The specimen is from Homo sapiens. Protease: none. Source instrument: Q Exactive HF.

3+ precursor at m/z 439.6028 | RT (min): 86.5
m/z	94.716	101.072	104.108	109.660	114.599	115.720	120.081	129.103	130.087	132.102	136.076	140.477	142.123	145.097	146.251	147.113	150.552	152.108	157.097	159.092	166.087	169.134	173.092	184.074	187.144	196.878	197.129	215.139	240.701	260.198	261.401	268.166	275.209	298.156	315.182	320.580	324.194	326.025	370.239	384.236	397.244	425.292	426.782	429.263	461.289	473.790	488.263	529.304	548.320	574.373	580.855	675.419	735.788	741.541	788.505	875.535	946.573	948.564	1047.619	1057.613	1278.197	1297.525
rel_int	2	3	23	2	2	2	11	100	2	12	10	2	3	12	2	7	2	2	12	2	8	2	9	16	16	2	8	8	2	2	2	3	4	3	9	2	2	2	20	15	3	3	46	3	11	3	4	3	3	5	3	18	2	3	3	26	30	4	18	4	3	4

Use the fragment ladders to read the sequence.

Given a precursor m/z of 439.6028 and a charge of 3+, the neutral mass equals 1315.787 Da.

In the y series, reading runs from the C-terminus and begins at water plus a proton (19.018):
y1 147.113: +128.095 = K
y2 275.209: +128.096 = K
y3 461.289: +186.080 = W
y4 574.373: +113.084 = L/I
y5 675.419: +101.046 = T
y6 788.505: +113.086 = L/I
y7 875.535: +87.030 = S
y8 946.573: +71.038 = A
y9 1047.619: +101.046 = T
The whole peptide (MH+) lies 269.17 above the last y ion, matching possibly L/I + R

b series, reading in from the N-terminus, initial value a proton (1.007):
b ion 157.097: +156.090 = possibly R, or G + V
b ion 529.304: +372.207 = residues not identified by this step

Between the cleavages of b 157.097 and y 1047.619, by the precursor mass: 113.09 = L/I

The steps fix {156.090}LTASLTLWKK, where a mass stands for residues that they leave open. I and L are not distinguished.

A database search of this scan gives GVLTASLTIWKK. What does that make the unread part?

The gap of 156.090 is GV, calculated 156.090.
The peptide's calculated mass is 1315.786 Da.

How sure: firm, 99%
Fragment annotation: 129.103 -> a2, 130.087 -> y1-NH3, 145.097 -> internal TA-CO, 147.113 -> y1, 157.097 -> b2, 159.092 -> imm W, 173.092 -> internal TA, 187.144 -> internal LT-CO, 197.129 -> internal LT-H2O, 215.139 -> internal LT, 275.209 -> y2, 315.182 -> internal WK, 429.263 -> y7-H2O²⁺, 461.289 -> y3, 473.790 -> y8²⁺, 529.304 -> b6, 574.373 -> y4, 580.855 -> y10²⁺, 675.419 -> y5, 788.505 -> y6, 875.535 -> y7, 946.573 -> y8, 1047.619 -> y9